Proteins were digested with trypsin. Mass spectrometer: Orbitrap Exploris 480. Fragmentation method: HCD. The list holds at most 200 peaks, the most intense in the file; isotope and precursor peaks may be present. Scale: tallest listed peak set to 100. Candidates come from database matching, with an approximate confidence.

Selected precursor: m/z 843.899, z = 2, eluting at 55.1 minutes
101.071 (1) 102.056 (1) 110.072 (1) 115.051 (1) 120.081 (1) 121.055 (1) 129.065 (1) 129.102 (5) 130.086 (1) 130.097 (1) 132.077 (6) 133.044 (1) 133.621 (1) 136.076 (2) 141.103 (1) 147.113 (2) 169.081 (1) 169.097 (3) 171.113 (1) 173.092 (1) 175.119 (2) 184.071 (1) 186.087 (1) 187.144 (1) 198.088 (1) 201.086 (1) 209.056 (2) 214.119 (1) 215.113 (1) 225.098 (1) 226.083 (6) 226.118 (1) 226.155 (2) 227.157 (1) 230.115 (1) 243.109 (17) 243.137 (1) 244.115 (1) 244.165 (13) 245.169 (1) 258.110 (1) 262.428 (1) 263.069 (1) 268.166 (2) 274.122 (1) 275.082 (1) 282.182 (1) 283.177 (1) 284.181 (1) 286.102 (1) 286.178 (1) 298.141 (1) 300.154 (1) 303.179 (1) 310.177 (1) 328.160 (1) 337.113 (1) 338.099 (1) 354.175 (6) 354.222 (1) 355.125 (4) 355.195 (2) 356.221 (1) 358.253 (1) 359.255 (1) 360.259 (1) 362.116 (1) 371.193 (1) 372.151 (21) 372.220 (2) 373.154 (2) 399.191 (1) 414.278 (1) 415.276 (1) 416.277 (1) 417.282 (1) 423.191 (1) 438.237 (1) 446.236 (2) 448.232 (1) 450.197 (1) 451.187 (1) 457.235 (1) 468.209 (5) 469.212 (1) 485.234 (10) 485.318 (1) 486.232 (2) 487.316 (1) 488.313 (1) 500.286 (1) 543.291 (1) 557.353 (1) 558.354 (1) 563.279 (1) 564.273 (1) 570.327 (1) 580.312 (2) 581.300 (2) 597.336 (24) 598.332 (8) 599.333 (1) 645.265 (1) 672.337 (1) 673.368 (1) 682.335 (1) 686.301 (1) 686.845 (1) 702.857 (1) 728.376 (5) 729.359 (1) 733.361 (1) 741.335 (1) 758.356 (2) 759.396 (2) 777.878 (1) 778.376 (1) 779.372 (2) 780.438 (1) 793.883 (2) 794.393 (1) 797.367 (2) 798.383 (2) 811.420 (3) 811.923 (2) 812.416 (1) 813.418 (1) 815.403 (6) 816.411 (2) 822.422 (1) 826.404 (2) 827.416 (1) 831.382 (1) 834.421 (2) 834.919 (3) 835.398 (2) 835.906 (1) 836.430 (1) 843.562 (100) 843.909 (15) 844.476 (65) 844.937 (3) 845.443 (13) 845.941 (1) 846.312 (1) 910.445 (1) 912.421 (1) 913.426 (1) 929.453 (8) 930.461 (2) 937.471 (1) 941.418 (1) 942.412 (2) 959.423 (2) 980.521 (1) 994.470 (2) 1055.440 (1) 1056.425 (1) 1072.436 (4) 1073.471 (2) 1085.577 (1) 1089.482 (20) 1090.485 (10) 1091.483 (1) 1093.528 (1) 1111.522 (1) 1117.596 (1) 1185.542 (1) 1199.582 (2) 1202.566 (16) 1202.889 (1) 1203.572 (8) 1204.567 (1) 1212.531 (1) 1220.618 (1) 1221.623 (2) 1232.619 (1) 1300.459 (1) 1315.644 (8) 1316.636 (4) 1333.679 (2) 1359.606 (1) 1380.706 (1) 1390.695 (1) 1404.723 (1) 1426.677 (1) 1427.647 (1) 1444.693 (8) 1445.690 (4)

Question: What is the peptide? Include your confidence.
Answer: NQELLC[Carbamidomethyl]NSMPQQPK
Reliability: very strong, 99%

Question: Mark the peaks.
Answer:
imm. Q	101.07
imm. E	102.06
y1-H2O	129.10
y1-NH3	130.09
imm. C(cam)	133.04
y1	147.11
a2	215.11
b2-H2O	225.10
b2-NH3	226.08
int. PQ	226.12
y2-H2O	226.16
int. QE-CO	230.12
b2	243.11
y2	244.17
y2 M+1	245.17
int. QE	258.11
int. LC[Carbamidomethyl]	274.12
int. C[Carbamidomethyl]N	275.08
int. PQQ	354.18
b3-NH3	355.13
y3-NH3	355.20
int. C[Carbamidomethyl]NS	362.12
int. QEL	371.19
b3	372.15
y3	372.22
b3 M+1	373.15
b4-NH3	468.21
b4-NH3 M+1	469.21
b4	485.23
y4	500.29
b5-H2O	580.31
y5	597.34
y6	728.38
b6	758.36
y13-H2O++	777.88
y13-H2O++ M+1	778.38
y7-NH3	798.38
y7	815.40
y7 M+1	816.41
y8-NH3	912.42
y8-NH3 M+1	913.43
y8	929.45
y8 M+1	930.46
b8-H2O	941.42
b8	959.42
y9	1089.48
y9 M+1	1090.49
y9 M+2	1091.48
y10-NH3	1185.54
y10	1202.57
y10 M+1	1203.57
y10 M+2	1204.57
y11	1315.64
y11 M+1	1316.64
y12-H2O	1426.68
y12	1444.69
y12 M+1	1445.69

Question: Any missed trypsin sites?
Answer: None were missed.

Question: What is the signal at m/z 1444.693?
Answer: It is y12 at m/z 1444.693: the last 12 residues (ELLCNSMPQQPK), charge 1+.

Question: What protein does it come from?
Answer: Purine nucleoside phosphorylase (pgeF, A0AB37MBS0, Bacteroides intestinalis), residues 57 to 70 (other genes whose proteins hold it: 1).

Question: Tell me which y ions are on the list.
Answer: y1, y2, y3, y4, y5, y6, y7, y8, y9, y10, y11 and y12.